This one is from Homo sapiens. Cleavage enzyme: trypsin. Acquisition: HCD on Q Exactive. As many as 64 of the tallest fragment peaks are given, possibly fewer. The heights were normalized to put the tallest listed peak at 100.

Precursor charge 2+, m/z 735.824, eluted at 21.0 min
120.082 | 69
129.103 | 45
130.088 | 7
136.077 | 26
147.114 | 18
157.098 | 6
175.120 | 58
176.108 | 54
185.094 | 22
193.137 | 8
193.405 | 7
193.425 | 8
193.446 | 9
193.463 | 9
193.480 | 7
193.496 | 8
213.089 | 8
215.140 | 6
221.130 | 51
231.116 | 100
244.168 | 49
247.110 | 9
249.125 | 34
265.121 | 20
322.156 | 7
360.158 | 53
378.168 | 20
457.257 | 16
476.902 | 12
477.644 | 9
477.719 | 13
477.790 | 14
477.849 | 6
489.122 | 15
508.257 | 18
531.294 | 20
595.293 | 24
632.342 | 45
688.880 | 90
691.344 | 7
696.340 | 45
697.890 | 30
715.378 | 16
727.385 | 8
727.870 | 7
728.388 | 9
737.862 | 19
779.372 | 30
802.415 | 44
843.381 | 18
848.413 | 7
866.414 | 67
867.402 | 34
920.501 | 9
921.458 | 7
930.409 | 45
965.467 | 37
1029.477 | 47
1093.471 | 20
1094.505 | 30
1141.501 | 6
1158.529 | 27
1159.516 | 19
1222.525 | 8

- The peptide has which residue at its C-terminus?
  R = arginine.

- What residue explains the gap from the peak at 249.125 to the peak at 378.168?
  For a gap of 129.043, the match is glutamate (E), with residue mass 129.043.

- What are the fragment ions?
  120.082,immonium F
136.077,immonium Y
175.120,y1
221.130,a2
231.116,b2-H2O
249.125,b2
322.156,y2
360.158,b3-H2O
378.168,b3
508.257,y4
531.294,y5-CH4SO
595.293,y5
632.342,y6-CH4SO
696.340,y6
843.381,y7
866.414,y8-CH4SO
930.409,y8
1029.477,y9-CH4SO
1093.471,y9
1222.525,y10

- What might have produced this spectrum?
  - FTEYSM(+15.99)TSSVM(+15.99)R, confident

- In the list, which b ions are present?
  b2 and b3.